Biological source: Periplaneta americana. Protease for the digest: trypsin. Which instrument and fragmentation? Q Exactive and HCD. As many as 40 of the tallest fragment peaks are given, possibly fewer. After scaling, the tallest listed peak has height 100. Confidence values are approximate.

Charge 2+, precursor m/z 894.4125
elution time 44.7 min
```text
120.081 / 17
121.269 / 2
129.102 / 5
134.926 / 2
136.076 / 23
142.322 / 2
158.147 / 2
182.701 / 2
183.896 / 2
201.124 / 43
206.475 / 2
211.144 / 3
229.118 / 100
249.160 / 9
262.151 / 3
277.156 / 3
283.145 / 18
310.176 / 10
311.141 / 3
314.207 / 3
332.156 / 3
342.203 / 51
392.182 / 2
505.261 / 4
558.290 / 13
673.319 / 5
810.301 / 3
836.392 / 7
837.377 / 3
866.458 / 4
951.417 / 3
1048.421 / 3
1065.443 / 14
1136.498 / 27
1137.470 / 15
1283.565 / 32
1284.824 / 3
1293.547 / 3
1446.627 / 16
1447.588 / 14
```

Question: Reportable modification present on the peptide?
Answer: No reportable modification.

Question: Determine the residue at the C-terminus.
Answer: Lysine, K.

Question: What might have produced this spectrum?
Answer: DLLYFANDYDTFYK
Confidence: 0.99

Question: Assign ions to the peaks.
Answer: {"120.081": "Imm-F", "129.102": "y1-H2O", "136.076": "Imm-Y", "201.124": "a2", "229.118": "b2", "249.160": "internal LY-CO", "277.156": "internal LY", "283.145": "internal YF-CO", "310.176": "y2", "311.141": "internal YF", "314.207": "a3", "342.203": "b3", "505.261": "b4", "558.290": "y4", "673.319": "y5", "836.392": "y6", "951.417": "y7", "1048.421": "y8-NH3", "1065.443": "y8", "1136.498": "y9", "1283.565": "y10", "1446.627": "y11"}

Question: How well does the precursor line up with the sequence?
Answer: theoretical_mz=894.4118; error=+0.8 ppm.